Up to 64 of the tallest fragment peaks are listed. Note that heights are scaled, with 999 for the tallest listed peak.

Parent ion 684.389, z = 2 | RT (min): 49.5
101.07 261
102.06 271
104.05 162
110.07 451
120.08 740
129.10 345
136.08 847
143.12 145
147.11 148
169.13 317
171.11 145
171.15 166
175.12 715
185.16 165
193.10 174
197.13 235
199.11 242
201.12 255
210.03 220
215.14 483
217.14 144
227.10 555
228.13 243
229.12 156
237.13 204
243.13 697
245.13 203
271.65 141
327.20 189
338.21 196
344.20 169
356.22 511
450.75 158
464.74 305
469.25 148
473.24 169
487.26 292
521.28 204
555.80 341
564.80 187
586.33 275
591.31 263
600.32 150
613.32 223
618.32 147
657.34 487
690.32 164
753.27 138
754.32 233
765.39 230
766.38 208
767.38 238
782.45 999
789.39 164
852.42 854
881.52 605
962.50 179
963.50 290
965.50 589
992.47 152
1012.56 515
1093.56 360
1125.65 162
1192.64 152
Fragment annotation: 175.12 = y1 | 881.52 = y9 | 1012.56 = y10 | 1125.65 = y11 | 243.13 = b2 | 356.22 = b3 | 487.26 = b4 | 586.33 = b5 | 782.45 = b7 | 338.21 = b3-H2O | 469.25 = b4-H2O | 102.06 = a1 | 215.14 = a2 | 344.20 = internal IMV | 104.05 = imm M
Possible peptides: {"EIIMVVPTPGGVR": "confident"}
Modifications: none
Formula: C61H106N16O17S
Monoisotopic mass: 1366.7643 Da
Explained intensity: 32%
Protein: Histidinol dehydrogenase (hisD, Q0K687)
Protein's organism: Cupriavidus necator
Observed mass: 1366.763 Da

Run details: The material is from Cupriavidus necator H16. Peptides were generated by digestion with trypsin. Which instrument and fragmentation? Q Exactive HF and HCD.